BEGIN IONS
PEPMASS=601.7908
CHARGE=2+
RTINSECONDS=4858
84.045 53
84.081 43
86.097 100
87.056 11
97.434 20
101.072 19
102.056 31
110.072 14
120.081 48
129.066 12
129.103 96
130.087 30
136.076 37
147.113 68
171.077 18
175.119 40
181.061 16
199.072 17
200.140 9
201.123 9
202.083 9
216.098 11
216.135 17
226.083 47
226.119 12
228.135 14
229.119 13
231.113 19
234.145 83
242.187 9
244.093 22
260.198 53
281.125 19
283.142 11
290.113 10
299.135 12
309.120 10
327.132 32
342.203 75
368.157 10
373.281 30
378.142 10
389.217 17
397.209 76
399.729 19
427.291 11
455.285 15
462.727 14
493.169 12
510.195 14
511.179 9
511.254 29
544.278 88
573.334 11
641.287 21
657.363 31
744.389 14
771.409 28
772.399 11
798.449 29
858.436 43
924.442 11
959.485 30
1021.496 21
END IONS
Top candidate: ENTSNIFYSK (confidence 99%)
Mods: none
Chemical formula: C53H79N13O19
Explained intensity: 62%
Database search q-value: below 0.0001
Protein: Golgin subfamily A member 5 (Golga5, Q9QYE6)
Taxon: Mus musculus
Neutral mass: 1201.567 Da
Order taken from the database: E1-N2
Peak annotations: 84.045 = imm E-H2O, 84.081 = imm K-NH3, 86.097 = imm L/I, 87.056 = imm N, 102.056 = a1+, 120.081 = imm F, 129.103 = y1-H2O+, 130.087 = y1-NH3+, 136.076 = imm Y, 147.113 = y1+, 200.140 = internal NI-CO, 202.083 = internal SN, 216.098 = a2+, 216.135 = y2-H2O+, 226.083 = b2-H2O+, 228.135 = internal NI, 234.145 = y2+, 244.093 = b2+, 327.132 = b3-H2O+, 397.209 = y3+, 511.254 = internal IFYS, 544.278 = y4+, 641.287 = b6-H2O+, 657.363 = y5+, 771.409 = y6+, 858.436 = y7+, 959.485 = y8+

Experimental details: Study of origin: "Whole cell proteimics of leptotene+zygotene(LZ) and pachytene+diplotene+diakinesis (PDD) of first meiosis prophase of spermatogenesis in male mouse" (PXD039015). This sample is of Mus musculus origin. The proteins underwent trypsin digestion. Peptides were fragmented with HCD and the spectra were recorded on Q Exactive Plus.